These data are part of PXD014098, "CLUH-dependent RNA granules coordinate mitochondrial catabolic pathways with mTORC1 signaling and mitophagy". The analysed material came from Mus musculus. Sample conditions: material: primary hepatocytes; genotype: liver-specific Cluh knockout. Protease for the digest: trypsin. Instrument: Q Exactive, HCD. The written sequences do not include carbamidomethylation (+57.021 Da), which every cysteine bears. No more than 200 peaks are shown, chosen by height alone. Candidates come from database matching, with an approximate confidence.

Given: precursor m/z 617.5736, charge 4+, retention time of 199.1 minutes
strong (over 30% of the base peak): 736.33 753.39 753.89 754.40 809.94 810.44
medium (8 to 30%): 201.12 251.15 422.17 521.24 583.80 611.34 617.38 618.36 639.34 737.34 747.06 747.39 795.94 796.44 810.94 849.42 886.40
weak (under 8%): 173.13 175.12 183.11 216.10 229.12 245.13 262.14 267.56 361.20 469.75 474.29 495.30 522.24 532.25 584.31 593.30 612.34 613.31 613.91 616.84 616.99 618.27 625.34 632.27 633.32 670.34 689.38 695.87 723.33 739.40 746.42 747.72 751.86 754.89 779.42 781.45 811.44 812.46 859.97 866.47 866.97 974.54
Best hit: DIFSIRYRDPLEIISQVCDK
Certainty: 90%
Chemical formula: C109H175N29O34S | Calculated mass: 2466.2577 Da | Matched intensity: 71% | Cleavages seen: 8 of 19 | Species: Mus musculus | Precursor neutral mass: 2466.265 Da
Labelled peaks: y2 262.14; y3 422.17; y4 521.24; y6 736.33; y7 849.42; y18³⁺ 747.06; b2 229.12; b9²⁺ 583.80; b12²⁺ 753.39; b13²⁺ 809.94; b14²⁺ 866.47; y5-NH3 632.27; a2 201.12; precursor-NH3⁴⁺ 613.31; SQ internal 216.10; YRDP internal 532.25; b9²⁺ 13C 584.31; y6 13C 737.34; y18³⁺ 13C 747.39; y18³⁺ 13C2 747.72; b12²⁺ 13C 753.89; b12²⁺ 13C2 754.40; b12²⁺ 13C3 754.89; b13²⁺ 13C 810.44; b13²⁺ 13C2 810.94; b13²⁺ 13C3 811.44; b14²⁺ 13C 866.97